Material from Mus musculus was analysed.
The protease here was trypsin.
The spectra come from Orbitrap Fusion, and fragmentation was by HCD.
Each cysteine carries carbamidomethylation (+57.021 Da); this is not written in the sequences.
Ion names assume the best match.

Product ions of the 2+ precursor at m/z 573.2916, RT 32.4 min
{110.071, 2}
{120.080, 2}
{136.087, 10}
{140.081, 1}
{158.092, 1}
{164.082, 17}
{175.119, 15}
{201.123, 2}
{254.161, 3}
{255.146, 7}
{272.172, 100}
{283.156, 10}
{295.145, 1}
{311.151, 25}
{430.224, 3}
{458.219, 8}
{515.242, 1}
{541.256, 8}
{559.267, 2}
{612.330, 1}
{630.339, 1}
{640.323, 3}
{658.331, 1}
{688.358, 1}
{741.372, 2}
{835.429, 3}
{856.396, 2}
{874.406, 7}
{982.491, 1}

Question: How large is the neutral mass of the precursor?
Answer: First m/z − 1.00728, then × 2: 1144.569 Da.

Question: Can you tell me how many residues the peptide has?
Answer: The peptide has 9 residues.

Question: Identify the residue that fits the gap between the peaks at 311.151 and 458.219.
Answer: Peak-to-peak difference 147.068; matches phenylalanine (F), residue mass 147.068.

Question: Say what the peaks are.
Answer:
y1 +R 175.12
y2 +P 272.17
y6 688.36
y7 +F 835.43
y8 +F 982.49
b1 +[+26.0157]-H 164.08
b2 +F 311.15
b3 +F 458.22
b4 +T 559.27
b5 +V 658.33
b7 +TD 874.41
y1-NH3 158.09
y2-H2O 254.16
y2-NH3 255.15
b4-H2O 541.26
b5-H2O 640.32
b6-H2O 741.37
b7-H2O 856.40
a1 136.09
a2 283.16
a3 430.22
a5 630.34
int. TV 201.12
int. FF 295.15
imm(H) 110.07
imm(F) 120.08

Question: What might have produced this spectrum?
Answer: [+26.0157]-HFFTVTDPR (85%)

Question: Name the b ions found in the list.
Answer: b1, b2, b3, b4, b5 and b7.

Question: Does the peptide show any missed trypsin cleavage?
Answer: No, none.

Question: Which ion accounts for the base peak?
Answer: m/z 272.172 is labelled y2, which refers to the last 2 residues (PR), charge 1+.

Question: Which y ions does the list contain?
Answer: y1, y2, y6, y7 and y8.